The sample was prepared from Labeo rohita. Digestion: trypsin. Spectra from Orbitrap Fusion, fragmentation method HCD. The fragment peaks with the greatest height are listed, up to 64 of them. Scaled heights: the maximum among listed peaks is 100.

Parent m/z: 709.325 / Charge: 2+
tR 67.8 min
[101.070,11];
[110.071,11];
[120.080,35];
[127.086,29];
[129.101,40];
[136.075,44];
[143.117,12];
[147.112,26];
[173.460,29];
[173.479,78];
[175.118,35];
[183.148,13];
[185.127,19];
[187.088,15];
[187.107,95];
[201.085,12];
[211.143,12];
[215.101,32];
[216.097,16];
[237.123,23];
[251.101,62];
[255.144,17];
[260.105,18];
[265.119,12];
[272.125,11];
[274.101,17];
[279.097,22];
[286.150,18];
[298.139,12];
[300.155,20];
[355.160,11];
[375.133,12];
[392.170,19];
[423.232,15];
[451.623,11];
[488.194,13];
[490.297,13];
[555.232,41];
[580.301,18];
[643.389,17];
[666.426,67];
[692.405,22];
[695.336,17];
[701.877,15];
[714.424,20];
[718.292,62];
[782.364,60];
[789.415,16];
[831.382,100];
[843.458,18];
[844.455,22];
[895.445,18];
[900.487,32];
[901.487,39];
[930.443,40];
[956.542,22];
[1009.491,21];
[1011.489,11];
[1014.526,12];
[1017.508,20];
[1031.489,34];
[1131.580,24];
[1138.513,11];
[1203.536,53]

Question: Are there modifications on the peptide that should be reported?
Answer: Yes. Modification list: carbamidomethylation on C11.

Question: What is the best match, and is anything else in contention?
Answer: DVGDTVLYYGC[Carbamidomethyl]R
Est. probability: 99%

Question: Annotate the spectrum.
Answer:
136.08	imm Y
175.12	y(1)+
187.11	a(2)+
215.10	b(2)+
272.13	b(3)+
274.10	internal-GDT
392.17	y(3)+
488.19	b(5)+
555.23	y(4)+
718.29	y(5)+
831.38	y(6)+
930.44	y(7)+
1031.49	y(8)+
1203.54	y(10)+

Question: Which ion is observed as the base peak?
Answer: m/z: 831.382 | Ion: y(6)+ | Description: the last 6 residues (LYYGCR), charge 1+

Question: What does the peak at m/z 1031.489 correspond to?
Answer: The ion at m/z 1031.489 is y(8)+, corresponding to the last 8 residues (TVLYYGCR), charge 1+.

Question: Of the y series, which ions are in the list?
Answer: y1, y3, y4, y5, y6, y7, y8 and y10.